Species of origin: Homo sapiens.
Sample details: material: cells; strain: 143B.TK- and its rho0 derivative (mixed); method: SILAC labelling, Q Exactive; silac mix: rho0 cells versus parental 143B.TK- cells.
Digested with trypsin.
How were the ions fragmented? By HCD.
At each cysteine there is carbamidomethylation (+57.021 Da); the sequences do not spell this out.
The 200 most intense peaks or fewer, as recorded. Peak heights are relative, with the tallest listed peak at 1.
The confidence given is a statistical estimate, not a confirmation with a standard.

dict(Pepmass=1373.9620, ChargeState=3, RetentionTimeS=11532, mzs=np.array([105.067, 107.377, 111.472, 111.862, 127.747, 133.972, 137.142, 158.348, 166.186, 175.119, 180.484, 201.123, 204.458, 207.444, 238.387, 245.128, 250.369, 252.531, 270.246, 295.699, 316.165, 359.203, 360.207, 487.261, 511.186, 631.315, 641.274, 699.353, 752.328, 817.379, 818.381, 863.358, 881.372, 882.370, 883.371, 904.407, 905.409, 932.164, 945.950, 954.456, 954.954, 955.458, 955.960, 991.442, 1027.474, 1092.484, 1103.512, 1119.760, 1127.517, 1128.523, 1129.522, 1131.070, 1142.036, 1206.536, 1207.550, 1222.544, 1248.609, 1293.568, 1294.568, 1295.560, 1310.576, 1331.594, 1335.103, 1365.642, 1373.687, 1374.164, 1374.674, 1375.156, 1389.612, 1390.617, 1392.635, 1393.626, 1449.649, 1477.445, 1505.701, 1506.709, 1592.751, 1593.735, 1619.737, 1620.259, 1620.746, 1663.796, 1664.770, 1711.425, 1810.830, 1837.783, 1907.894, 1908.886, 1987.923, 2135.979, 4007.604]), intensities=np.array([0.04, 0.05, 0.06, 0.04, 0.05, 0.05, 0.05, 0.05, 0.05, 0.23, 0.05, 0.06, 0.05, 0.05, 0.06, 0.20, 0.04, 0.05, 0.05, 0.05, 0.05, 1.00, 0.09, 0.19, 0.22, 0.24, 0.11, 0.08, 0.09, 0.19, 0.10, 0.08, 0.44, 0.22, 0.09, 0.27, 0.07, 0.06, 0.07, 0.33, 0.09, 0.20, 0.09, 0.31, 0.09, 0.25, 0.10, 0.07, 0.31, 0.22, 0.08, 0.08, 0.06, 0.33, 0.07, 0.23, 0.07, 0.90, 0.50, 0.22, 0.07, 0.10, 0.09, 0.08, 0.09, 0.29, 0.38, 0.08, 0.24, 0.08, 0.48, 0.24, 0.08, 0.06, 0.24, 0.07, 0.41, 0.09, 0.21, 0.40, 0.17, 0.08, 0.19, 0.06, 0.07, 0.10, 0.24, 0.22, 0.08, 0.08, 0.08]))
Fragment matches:
175.119,y1
201.123,int LS
245.128,y2-NH3
316.165,y6++
359.203,y3
360.207,y3 isotope
487.261,y4
511.186,b4
631.315,y6
752.328,b6
817.379,y8
818.381,y8 isotope
863.358,b7-H2O
881.372,b7
882.370,b7 isotope
883.371,b7 2nd isotope
904.407,y9
905.409,y9 isotope
945.950,y19-NH3++
954.456,y19++
954.954,y19++ isotope
955.458,y19++ 2nd isotope
955.960,y19++ 3rd isotope
991.442,y10
1092.484,y11
1142.036,y23++
1206.536,y12
1207.550,y12 isotope
1222.544,b10
1293.568,y13
1294.568,y13 isotope
1295.560,y13 2nd isotope
1335.103,y26++
1392.635,y14
1449.649,y29++
1505.701,y15
1506.709,y15 isotope
1592.751,y16
1620.259,y32++
1663.796,y17
1810.830,y18
1837.783,b16
1907.894,y19
1908.886,y19 isotope
2135.979,y22
Proposed sequence: MYTDIQEPMLSAAQEQ[Deamidated]FGGNPFASLVSNTSSGEGSQPSR
Probability correct: 0.50
Other possibilities: MYTDIQEPMLSAAQ[Deamidated]EQFGGNPFASLVSNTSSGEGSQPSR - 0.30; MYTDIQEPMLSAAQEQFGGNPFASLVSNTSSGEGSQPSR isolated at M+1 - 0.15
Source protein: Ubiquilin-1 (UBQLN1, Q9UMX0) | Precursor neutral mass: 4118.864 Da